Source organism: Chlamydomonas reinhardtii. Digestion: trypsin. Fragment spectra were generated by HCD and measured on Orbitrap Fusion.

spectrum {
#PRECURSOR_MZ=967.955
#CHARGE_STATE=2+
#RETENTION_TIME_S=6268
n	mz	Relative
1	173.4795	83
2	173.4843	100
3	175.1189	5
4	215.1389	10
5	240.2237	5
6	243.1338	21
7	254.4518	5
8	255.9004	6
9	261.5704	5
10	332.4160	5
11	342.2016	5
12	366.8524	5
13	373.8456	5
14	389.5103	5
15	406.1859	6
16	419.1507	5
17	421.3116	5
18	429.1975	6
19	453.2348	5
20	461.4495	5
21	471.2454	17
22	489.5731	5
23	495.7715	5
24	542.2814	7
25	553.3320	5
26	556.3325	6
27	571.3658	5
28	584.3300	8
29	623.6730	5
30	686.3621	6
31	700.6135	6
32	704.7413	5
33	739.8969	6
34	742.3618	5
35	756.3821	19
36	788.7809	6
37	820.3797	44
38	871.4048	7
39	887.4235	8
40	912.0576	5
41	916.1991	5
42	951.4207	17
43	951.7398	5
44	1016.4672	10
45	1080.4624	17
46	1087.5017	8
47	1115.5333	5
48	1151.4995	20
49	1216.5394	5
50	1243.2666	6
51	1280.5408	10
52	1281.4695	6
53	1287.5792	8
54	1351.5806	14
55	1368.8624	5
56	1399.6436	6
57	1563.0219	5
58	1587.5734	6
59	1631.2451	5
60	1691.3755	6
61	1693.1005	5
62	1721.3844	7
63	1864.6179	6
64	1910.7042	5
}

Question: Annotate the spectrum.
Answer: y7 = 820.3797, b2 = 243.1338, y10 = 1151.4995, y7-64 = 756.3821, b4 = 471.2454, y8 = 951.4207, y9 = 1080.4624, y12 = 1351.5806, y11 = 1280.5408, y9-64 = 1016.4672, a2 = 215.1389, y10-64 = 1087.5017, y8-64 = 887.4235, y12-64 = 1287.5792, b5 = 584.3300, a5 = 556.3325, y3 = 406.1859, int. DLAE = 429.1975, b4-18 = 453.2348, b10 = 1115.5333, y11-64 = 1216.5394, y1 = 175.1189, int. IDL = 342.2016

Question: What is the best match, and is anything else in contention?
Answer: {"LEIDLAEAEMPGLM[+15.9949]AC[+57.0215]R": 0.99}